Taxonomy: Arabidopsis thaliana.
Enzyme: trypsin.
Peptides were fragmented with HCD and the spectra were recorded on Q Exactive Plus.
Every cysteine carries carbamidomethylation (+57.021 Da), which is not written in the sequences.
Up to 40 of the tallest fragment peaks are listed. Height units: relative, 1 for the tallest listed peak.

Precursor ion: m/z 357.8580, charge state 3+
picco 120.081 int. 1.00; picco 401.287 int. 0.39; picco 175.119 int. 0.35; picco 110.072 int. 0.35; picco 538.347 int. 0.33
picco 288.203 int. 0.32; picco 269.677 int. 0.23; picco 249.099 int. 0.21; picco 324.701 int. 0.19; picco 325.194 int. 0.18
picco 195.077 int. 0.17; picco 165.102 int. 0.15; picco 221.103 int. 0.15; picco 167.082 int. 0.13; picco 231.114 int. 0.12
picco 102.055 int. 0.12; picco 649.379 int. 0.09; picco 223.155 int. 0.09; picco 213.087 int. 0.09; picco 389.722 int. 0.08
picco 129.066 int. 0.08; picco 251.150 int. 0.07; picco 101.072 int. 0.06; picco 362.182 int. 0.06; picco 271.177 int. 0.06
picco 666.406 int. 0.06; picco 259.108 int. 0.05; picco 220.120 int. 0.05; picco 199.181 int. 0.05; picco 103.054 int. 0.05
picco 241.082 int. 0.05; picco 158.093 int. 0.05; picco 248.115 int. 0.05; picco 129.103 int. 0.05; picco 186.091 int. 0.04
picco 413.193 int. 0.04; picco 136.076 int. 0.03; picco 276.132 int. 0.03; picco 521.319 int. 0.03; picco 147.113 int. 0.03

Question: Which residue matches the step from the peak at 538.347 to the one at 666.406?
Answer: The distance between the peaks is 128.059, which fits the residue mass of glutamine (Q), 128.059.

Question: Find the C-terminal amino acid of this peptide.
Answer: Arginine, written R.

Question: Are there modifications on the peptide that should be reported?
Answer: No modifications to list.

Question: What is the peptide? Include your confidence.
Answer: EEFQHILR - 0.99

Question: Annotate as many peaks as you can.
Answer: 101.07 immonium Q; 102.06 a1; 110.07 immonium H; 120.08 immonium F; 158.09 y1-NH3; 175.12 y1; 223.16 internal HI-CO; 241.08 b2-H2O; 251.15 internal HI; 269.68 y4 2+; 271.18 y2-NH3; 276.13 internal FQ; 288.20 y2; 325.19 y5-NH3 2+; 401.29 y3; 413.19 internal FQH; 521.32 y4-NH3; 538.35 y4; 649.38 y5-NH3; 666.41 y5